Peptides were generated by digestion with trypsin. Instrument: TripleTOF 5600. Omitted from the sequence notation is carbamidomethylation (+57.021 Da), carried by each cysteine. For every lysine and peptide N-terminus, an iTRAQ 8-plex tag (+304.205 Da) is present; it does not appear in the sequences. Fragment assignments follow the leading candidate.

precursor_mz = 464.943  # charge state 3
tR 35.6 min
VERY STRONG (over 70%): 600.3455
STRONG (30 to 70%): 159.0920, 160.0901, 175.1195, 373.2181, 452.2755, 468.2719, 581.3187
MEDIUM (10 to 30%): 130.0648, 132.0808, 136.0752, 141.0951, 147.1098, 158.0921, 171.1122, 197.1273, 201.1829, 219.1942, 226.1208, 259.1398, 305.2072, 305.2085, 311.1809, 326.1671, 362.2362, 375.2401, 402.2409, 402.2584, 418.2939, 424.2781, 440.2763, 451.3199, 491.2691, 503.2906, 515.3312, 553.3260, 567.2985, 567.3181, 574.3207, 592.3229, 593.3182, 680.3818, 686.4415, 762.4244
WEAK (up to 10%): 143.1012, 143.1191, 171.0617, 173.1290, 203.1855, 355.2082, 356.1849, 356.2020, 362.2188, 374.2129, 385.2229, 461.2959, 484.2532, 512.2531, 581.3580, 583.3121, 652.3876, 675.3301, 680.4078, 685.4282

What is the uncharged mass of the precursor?
The calculation (m/z − 1.00728) × 3 returns 1391.807 Da.

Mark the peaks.
y1 +R: 175.1195
y3 +SI: 375.2401
y4 +Q: 503.2906
y5 +P: 600.3455
b1 +F: 452.2755
b2 +E: 581.3187
b3 +V: 680.3818
y1-17: 158.0921
y5-17: 583.3121
a1: 424.2781
a2: 553.3260
a3: 652.3876
intact tag: 305.2085

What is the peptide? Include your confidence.
* FEVIPQSIR, 99%

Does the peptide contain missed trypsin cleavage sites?
None present.